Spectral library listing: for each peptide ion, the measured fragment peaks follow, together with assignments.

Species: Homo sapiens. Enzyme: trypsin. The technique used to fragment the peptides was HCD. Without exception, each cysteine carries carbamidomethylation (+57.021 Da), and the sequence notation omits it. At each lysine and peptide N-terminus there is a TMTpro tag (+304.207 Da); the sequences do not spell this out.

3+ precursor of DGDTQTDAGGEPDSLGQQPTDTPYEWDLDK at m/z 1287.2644
{136.075, 7} imm Y,
{150.179, 5},
{169.060, 5},
{171.112, 10} int(LG),
{173.128, 5} int(SL-CO),
{181.097, 5} int(PT-H2O),
{186.087, 17} int(GQ),
{187.071, 10} int(DA),
{199.108, 9} int(PT),
{201.123, 6} int(SL),
{209.092, 7},
{213.086, 22} int(PD),
{217.081, 12} int(DT),
{227.745, 5},
{230.170, 14},
{233.128, 21} int(PY-CO),
{240.097, 9},
{257.124, 6} int(QQ),
{261.123, 20} int(PY),
{272.124, 5},
{282.107, 24} int(PDS-H2O),
{293.112, 8} int(YE),
{296.123, 11} int(PTD-H2O),
{297.118, 9},
{299.170, 5} int(LGQ),
{300.118, 39} int(PDS),
{305.215, 15} intact tag,
{314.131, 20} int(PTD),
{318.129, 7} int(TDT),
{367.196, 10},
{381.139, 6},
{385.207, 8},
{388.288, 9},
{390.165, 28} int(PYE),
{395.193, 10},
{397.170, 12},
{413.201, 10} int(PDSL),
{415.181, 21} int(PTDT),
{420.241, 28} b1,
{424.181, 8},
{451.320, 75} y1,
{477.263, 6} b2,
{487.249, 9},
{508.201, 5},
{510.234, 5},
{519.237, 5},
{525.228, 5},
{526.213, 11},
{566.346, 48} y2,
{576.243, 6} int(PYEW),
{580.271, 5},
{592.289, 55} b3,
{598.281, 18} int(PDSLGQ),
{615.306, 13},
{657.285, 5},
{676.844, 5} y8-NH3^2,
{679.430, 59} y3,
{685.350, 12} y8^2,
{691.266, 12} int(PYEWD),
{693.338, 19} b4,
{708.328, 7},
{709.313, 9},
{726.338, 26},
{782.426, 5},
{786.332, 5},
{793.401, 6} a5,
{794.458, 63} y4,
{804.345, 7},
{821.395, 32} b5,
{883.930, 6} y12-NH3^2,
{892.436, 5} y12^2,
{892.941, 14},
{904.433, 5} b6-H2O,
{919.381, 5},
{922.442, 24} b6,
{947.463, 6} y13-H2O^2,
{947.968, 9} y13-H2O^2 isotope,
{980.535, 61} y5,
{1019.460, 7} b7-H2O,
{1037.468, 69} b7,
{1080.517, 5} a8,
{1091.563, 6} y6-H2O,
{1106.447, 5},
{1108.504, 42} b8,
{1109.575, 21} y6,
{1165.522, 22} b9,
{1222.546, 21} b10,
{1272.643, 9} y7,
{1323.591, 25} a11,
{1333.570, 14} b11-H2O,
{1351.588, 100} b11,
{1369.693, 66} y8,
{1470.740, 13} y9,
{1563.658, 8} b13,
{1585.775, 5} y10,
{1586.773, 7} y10 isotope,
{1632.693, 6} b14-H2O,
{1650.708, 5} b14,
{1765.854, 4} y12-H2O,
{1783.873, 19} y12
Estimated confidence: 99%

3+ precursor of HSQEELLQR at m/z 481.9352
{110.071, 50} imm H,
{112.087, 4} imm R-NH3,
{116.071, 5},
{153.066, 3},
{154.061, 3},
{158.092, 7} y1-NH3,
{167.092, 2},
{175.119, 42} y1,
{179.093, 2},
{181.060, 5},
{195.087, 2},
{197.128, 2},
{198.087, 2} int(SQ-H2O),
{199.071, 2},
{207.142, 3},
{207.643, 100},
{213.087, 2},
{215.139, 3} int(EL-CO),
{216.098, 9} int(SQ),
{221.641, 59} b1^2,
{225.098, 2},
{226.118, 2},
{230.172, 3},
{230.646, 5},
{241.082, 7} int(EE-H2O),
{242.152, 10} int(LQ),
{243.133, 3} int(EL),
{248.195, 3},
{251.160, 10},
{252.098, 2},
{256.152, 14} b2-H2O^2,
{258.108, 2} int(QE),
{259.092, 7} int(EE),
{264.665, 18},
{265.156, 13} b2^2,
{268.140, 6},
{269.124, 8},
{273.670, 20},
{286.151, 19} y2-NH3,
{303.177, 20} y2,
{304.232, 2},
{305.216, 20} intact tag,
{306.184, 12},
{315.189, 11},
{320.181, 21} b3-H2O^2,
{328.113, 3},
{329.186, 17} b3^2,
{352.114, 2},
{354.166, 3} int(EEL-H2O),
{370.124, 4},
{371.196, 2},
{372.176, 6} int(EEL),
{379.710, 5},
{382.208, 5},
{384.703, 4} b4-H2O^2,
{385.194, 4} b4-NH3^2,
{393.708, 16} b4^2,
{399.235, 8} y3-NH3,
{414.280, 30} a1,
{416.261, 33} y3,
{439.144, 2},
{440.709, 3},
{441.269, 2},
{442.275, 50} b1,
{444.232, 4},
{449.217, 5} b5-H2O^2,
{449.712, 4} b5-NH3^2,
{458.229, 18} b5^2,
{460.286, 3},
{464.251, 2},
{470.257, 5},
{474.183, 2} int(SQEE),
{475.931, 3} parent-H2O^3,
{499.297, 2},
{501.312, 6} a2,
{511.296, 14} b2-H2O,
{512.317, 3} y4-NH3,
{514.771, 3} b6^2,
{529.304, 17} b2,
{529.344, 40} y4,
{561.287, 4},
{640.377, 11} y5-H2O,
{641.370, 4} y5-NH3,
{657.365, 5} b3,
{658.387, 47} y5,
{668.370, 2},
{751.408, 2},
{769.419, 12} y6-H2O,
{786.409, 3} b4,
{787.429, 58} y6,
{797.413, 2},
{880.452, 5},
{897.479, 4} y7-H2O,
{898.462, 25} y7-NH3,
{915.488, 14} y7,
{949.474, 2},
{967.482, 6},
{984.508, 4} y8-H2O,
{985.500, 5} y8-NH3,
{1002.519, 26} y8
Estimated confidence: 99%

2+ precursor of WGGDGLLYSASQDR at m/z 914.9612
{110.071, 4},
{112.087, 3} imm R-NH3,
{115.087, 1},
{116.070, 2},
{120.081, 1},
{136.075, 3} imm Y,
{146.092, 3},
{158.092, 4} y1-NH3,
{159.076, 1},
{169.097, 2},
{175.118, 43} y1,
{201.086, 2},
{230.170, 3},
{233.181, 2},
{239.113, 4},
{240.097, 2},
{257.124, 5},
{269.124, 1},
{273.118, 1} y2-NH3,
{274.103, 2},
{284.123, 10},
{287.134, 2},
{304.161, 3},
{305.215, 5} intact tag,
{316.112, 2},
{327.165, 1},
{337.149, 2},
{340.160, 2},
{355.160, 4},
{358.171, 2},
{375.198, 40},
{395.154, 1},
{434.260, 2},
{451.320, 3},
{463.299, 4} a1,
{467.194, 1},
{473.196, 2},
{474.201, 3},
{484.201, 5},
{485.206, 6},
{490.226, 2},
{491.294, 5} b1,
{501.229, 1},
{502.234, 2},
{505.235, 1} y4,
{522.227, 2},
{523.231, 3},
{524.217, 3},
{576.269, 1} y5,
{581.325, 4},
{594.265, 2},
{595.253, 2},
{598.283, 3},
{599.283, 6},
{624.276, 1},
{625.262, 1},
{641.286, 8},
{642.289, 17},
{658.313, 5},
{659.315, 11},
{663.302, 2} y6,
{694.411, 3},
{720.361, 5} b4,
{723.310, 3},
{740.329, 2},
{741.319, 2},
{770.345, 1},
{777.381, 2} b5,
{787.375, 1},
{816.470, 6},
{826.364, 2} y7,
{837.387, 4},
{856.385, 1},
{862.476, 1} a6,
{879.410, 4},
{880.394, 9},
{881.377, 4},
{890.467, 5} b6,
{896.420, 2},
{897.421, 74},
{898.405, 100},
{939.452, 2} y8,
{967.502, 4},
{1003.553, 4} b7,
{1091.538, 1} y10-H2O,
{1109.555, 22} y10,
{1166.606, 1} b8,
{1281.599, 2} y12,
{1338.622, 6} y13,
{1524.696, 1},
{1596.748, 1},
{1599.747, 2},
{1650.743, 2},
{1654.768, 1},
{1655.769, 2},
{1666.795, 2},
{1667.774, 8},
{1668.775, 10},
{1671.785, 7},
{1673.790, 9}
Estimated confidence: 99%